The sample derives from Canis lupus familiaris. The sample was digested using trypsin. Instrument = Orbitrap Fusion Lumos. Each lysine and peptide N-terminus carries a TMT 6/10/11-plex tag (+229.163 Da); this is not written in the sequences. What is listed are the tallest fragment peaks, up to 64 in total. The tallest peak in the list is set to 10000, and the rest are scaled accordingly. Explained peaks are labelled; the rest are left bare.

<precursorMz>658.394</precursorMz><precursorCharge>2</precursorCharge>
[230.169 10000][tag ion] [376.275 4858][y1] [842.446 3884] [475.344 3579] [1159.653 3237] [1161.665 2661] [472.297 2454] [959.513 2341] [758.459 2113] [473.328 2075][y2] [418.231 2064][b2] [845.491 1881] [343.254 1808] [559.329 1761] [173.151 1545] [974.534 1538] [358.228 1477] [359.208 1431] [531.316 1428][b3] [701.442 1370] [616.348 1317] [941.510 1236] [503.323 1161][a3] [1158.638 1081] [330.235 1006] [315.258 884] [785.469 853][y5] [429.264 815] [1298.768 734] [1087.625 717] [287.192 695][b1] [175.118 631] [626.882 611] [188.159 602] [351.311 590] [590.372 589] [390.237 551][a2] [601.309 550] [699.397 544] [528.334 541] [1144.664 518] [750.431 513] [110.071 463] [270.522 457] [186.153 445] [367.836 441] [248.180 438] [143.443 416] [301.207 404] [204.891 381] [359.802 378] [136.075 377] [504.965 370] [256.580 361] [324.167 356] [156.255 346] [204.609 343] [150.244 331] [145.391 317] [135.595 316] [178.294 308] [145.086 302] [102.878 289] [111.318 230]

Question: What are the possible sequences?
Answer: GMIPTNPK
Match probability: 90%
Not ruled out: none

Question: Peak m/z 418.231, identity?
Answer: The m/z 418.231 peak is b2, meaning the first 2 residues (GM), charge 1+.

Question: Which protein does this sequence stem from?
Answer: Sterile alpha motif domain-containing protein 9-like (SAMD9L, A0A8P0PP48), residues 1238 to 1245; it is shared, with other genes numbering 2.

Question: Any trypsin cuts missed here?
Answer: Count: 0.

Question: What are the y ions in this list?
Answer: y1, y2 and y5.